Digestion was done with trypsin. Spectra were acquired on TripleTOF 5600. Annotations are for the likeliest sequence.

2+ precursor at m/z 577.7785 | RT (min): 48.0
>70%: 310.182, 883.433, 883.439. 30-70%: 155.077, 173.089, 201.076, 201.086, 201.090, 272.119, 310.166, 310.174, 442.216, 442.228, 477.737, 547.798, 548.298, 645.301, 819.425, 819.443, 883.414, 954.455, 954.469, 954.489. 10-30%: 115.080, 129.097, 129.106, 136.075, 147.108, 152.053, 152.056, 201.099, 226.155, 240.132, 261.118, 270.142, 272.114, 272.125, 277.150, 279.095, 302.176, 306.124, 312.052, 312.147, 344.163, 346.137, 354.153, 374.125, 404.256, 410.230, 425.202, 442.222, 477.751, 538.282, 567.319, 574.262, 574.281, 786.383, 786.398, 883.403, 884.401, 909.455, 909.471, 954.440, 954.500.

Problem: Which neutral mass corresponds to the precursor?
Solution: 1153.542 Da, the result of (m/z minus 1.00728) times 2.

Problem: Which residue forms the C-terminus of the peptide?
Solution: It is lysine (K).

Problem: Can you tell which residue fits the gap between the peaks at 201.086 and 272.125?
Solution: The distance between the peaks is 71.039, which fits the residue mass of alanine (A), 71.037.

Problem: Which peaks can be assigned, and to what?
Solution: y2 at 310.174, y3 at 425.202, y4 at 538.282, y6 at 786.383, y7 at 883.414, y7^2 at 442.216, y8 at 954.455, y8^2 at 477.737, b2 at 201.086, b3 at 272.125, y7-CH4SO at 819.425, a2 at 173.089, internal APT at 270.142, Y immonium at 136.075

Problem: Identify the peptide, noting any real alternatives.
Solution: AEAPTM[Oxidation]LDYK
Estimated confidence: very high, 99%
Other possibilities: none

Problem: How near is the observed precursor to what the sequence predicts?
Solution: +8.6 ppm, based on a calculated m/z of 577.7735.

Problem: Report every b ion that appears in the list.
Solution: b2 and b3.